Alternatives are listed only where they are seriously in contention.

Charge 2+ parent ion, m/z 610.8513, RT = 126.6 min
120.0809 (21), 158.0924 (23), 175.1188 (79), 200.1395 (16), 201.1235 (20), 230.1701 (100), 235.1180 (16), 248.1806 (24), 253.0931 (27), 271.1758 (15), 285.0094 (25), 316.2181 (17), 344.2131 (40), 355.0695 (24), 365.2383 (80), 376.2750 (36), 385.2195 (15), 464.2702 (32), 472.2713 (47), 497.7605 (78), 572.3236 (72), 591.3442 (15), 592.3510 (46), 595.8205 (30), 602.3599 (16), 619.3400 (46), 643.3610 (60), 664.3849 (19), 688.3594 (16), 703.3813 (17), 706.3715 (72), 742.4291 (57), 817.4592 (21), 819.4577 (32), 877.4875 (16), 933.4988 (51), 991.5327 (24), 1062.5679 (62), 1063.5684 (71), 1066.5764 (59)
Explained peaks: 175.1188 [y(1)], 602.3599 [y(5)], 877.4875 [y(7)], 344.2131 [b(1)], 472.2713 [b(2)], 619.3400 [b(3)], 706.3715 [b(4)], 819.4577 [b(5)], 933.4988 [b(6)], 158.0924 [y(1)-NH3], 271.1758 [y(2)-NH3], 385.2195 [y(3)-NH3], 688.3594 [b(4)-H2O], 316.2181 [a(1)], 591.3442 [a(3)], 120.0809 [imm(F)], 230.1701 [cleaved tag]
Best hit: [+229.1629]-NQFSLNLR (almost certain)
Modifications: a TMT 6/10/11-plex tag on the N-terminus
Precursor error: +0.4 ppm
Matched intensity: 40%
Cleavages seen: 7 of 7
Protein: Immunoglobulin delta heavy chain (P0DOX3)
Stretches of unproven order: none

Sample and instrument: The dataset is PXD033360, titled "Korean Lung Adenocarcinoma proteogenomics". Source organism: Homo sapiens. Experimental condition: material: lung tissue; clinical group: never-smoker lung adenocarcinoma without EGFR or ALK alteration; extract: tryptic peptides, high-pH reversed-phase fraction, global proteome; fraction: 6. The proteins underwent trypsin digestion. Instrument and fragmentation method: Q Exactive, HCD.